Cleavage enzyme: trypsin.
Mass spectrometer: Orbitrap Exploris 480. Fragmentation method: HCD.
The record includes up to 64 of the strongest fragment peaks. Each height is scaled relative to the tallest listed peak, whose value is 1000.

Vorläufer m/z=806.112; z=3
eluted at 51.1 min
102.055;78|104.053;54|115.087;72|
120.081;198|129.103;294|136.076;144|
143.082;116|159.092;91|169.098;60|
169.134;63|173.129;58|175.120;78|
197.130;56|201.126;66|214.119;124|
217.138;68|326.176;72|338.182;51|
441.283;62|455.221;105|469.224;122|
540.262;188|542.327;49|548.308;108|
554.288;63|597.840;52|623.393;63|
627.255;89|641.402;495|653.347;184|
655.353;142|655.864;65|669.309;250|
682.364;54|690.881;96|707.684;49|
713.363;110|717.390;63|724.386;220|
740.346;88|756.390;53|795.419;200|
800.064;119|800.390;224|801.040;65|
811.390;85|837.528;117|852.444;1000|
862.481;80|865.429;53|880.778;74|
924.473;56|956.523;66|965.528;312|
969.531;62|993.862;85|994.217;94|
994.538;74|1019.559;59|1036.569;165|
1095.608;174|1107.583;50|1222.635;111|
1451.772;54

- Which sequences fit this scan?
  - KVNVTVPVEEVDAALGAAIAMYR | 90%

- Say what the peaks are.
  102.06 = imm. E | 104.05 = imm. M | 115.09 = int(AA-CO) | 136.08 = imm. Y | 143.08 = int(AA) | 169.13 = int(VP-CO) | 173.13 = int(VT-CO) | 175.12 = y1 | 197.13 = int(VP) | 201.13 = int(VT) | 214.12 = int(VN) | 338.18 = y2 | 441.28 = b4 | 469.22 = y3 | 540.26 = y4 | 542.33 = b5 | 548.31 = b10(2+) | 554.29 = int(PVEEV) | 597.84 = b11(2+) | 623.39 = b6-H2O | 641.40 = b6 | 653.35 = y5 | 655.35 = b12(2+) | 669.31 = int(PVEEVD) | 682.36 = b13-NH3(2+) | 690.88 = b13(2+) | 717.39 = b14-H2O(2+) | 724.39 = y6 | 795.42 = y7 | 837.53 = b8 | 852.44 = y8 | 965.53 = y9 | 1036.57 = y10 | 1095.61 = b10 | 1222.64 = y12 | 1451.77 = b14

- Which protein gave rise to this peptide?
  Trigger factor (tig, Q72CE9, Nitratidesulfovibrio vulgaris), residues 14 to 36.

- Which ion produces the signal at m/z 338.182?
  The identity of the m/z 338.182 peak is y2: the last 2 residues (YR), charge 1+.

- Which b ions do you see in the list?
  b4, b5, b6, b8, b10, b11, b12, b13 and b14.

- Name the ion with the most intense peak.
  The peak at m/z 852.444 comes from y8, that is, the last 8 residues (GAAIAMYR), charge 1+.